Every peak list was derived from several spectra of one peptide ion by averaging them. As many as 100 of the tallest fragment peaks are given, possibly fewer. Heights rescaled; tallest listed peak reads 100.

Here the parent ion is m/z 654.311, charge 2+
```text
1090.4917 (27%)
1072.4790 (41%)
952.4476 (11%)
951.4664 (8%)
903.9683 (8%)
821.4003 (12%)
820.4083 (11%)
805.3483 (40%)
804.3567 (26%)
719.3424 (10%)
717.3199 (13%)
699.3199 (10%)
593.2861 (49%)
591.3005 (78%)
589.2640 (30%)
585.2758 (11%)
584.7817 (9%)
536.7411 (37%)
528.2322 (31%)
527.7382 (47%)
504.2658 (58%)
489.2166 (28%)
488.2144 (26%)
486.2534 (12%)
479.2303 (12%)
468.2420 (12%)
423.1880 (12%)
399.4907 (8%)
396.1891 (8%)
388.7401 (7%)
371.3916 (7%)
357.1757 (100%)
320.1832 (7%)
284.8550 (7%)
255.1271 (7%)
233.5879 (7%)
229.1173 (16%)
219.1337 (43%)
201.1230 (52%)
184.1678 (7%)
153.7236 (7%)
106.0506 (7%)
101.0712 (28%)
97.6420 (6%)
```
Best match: DIQMTQSPSTLS
Reliability: firm, 99%
Elemental formula: C53H90N14O22S; Theoretical neutral mass: 1306.6075 Da; Matched intensity: 61%; Bond coverage: 9 of 11
What each peak is:
b3	357.1757
y6	591.3005
y5	504.2658
a2	201.1230
y2	219.1337
b10-NH3	1072.4790
b5	589.2640
int(QMTQ)	489.2166
immonium Q	101.0712
b4	488.2144
b7	804.3567
b2	229.1173
b6	717.3199
y5-H2O	486.2534
y8	820.4083
b6-H2O	699.3199
y7	719.3424
y9	951.4664
y3	320.1832
y1	106.0506

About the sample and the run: Fragmentation by HCD.